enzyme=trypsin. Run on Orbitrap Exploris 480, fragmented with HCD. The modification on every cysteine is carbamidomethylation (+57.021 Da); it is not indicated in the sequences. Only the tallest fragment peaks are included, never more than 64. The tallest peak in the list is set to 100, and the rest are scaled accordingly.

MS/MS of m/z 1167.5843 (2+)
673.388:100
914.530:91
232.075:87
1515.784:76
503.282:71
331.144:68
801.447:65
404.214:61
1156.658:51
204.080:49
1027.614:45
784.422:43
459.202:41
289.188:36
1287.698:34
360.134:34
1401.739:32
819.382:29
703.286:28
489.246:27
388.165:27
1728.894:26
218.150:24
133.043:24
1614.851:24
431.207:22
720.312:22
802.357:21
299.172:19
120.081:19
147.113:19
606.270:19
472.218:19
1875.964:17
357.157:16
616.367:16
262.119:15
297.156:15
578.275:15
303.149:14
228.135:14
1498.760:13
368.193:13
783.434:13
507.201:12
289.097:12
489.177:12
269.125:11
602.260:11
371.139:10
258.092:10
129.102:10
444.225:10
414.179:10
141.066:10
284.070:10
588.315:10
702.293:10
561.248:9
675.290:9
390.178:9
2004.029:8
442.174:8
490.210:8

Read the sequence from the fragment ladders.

The precursor at m/z 1167.5843, charge 2+, has a neutral mass of 2333.154 Da.

y fragments, read from the C-terminus, starting with one water and one proton (19.018):
y1 147.113: +128.095 = K
y2 218.150: +71.037 = A
y3 289.188: +71.038 = A
y4 404.214: +115.026 = D
y5 503.282: +99.068 = V
y6 616.367: +113.085 = L/I
y7 673.388: +57.021 = G
y8 801.447: +128.059 = Q
y9 914.530: +113.083 = L/I
y10 1027.614: +113.084 = L/I
y11 1156.658: +129.044 = E
y12 1287.698: +131.040 = M
y13 1401.739: +114.041 = N
y14 1515.784: +114.045 = N
y15 1614.851: +99.067 = V
y16 1728.894: +114.043 = N
y17 1875.964: +147.070 = F
y? 2004.029: +128.065 = a gap consistent with Q, or A + G
Remaining mass between the last y ion and MH+: 330.13 = residues not identified by this step

b series from the N-terminal end, starting value H+ (1.007):
b2 232.075: +231.068 = a gap consistent with A + C(+57.02)
b3 331.144: +99.069 = V
b4 388.165: +57.021 = G
b5 459.202: +71.037 = A
b6 606.270: +147.068 = F
b7 720.312: +114.042 = N
b8 819.382: +99.070 = V

These steps get as far as [231.068 Da]VGAFNVNNMELLQGLVDAAK, leaving the gaps open. Leu and Ile weigh the same, so both are written L.

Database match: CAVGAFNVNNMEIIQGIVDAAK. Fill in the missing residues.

Gap 231.068 -> C[+57.0215]A (231.068)
Total: 2333.151 Da calculated, 2333.154 Da from the precursor.

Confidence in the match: high
Fragment annotation: 120.08 [imm F]; 129.10 [y1-H2O]; 133.04 [a1]; 147.11 [y1]; 204.08 [a2]; 218.15 [y2]; 228.14 [int AVG]; 232.08 [b2]; 262.12 [int FN]; 289.19 [y3]; 299.17 [int IQG]; 303.15 [a3]; 331.14 [b3]; 360.13 [int NNM]; 388.17 [b4]; 390.18 [int GAFN]; 404.21 [y4]; 431.21 [a5]; 459.20 [b5]; 489.18 [int NNME]; 503.28 [y5]; 578.28 [a6]; 606.27 [b6]; 616.37 [y6]; 673.39 [y7]; 703.29 [b7-NH3]; 720.31 [b7]; 783.43 [y8-H2O]; 784.42 [y8-NH3]; 801.45 [y8]; 802.36 [b8-NH3]; 819.38 [b8]; 914.53 [y9]; 1027.61 [y10]; 1156.66 [y11]; 1287.70 [y12]; 1401.74 [y13]; 1498.76 [y14-NH3]; 1515.78 [y14]; 1614.85 [y15]; 1728.89 [y16]; 1875.96 [y17]; 2004.03 [y19]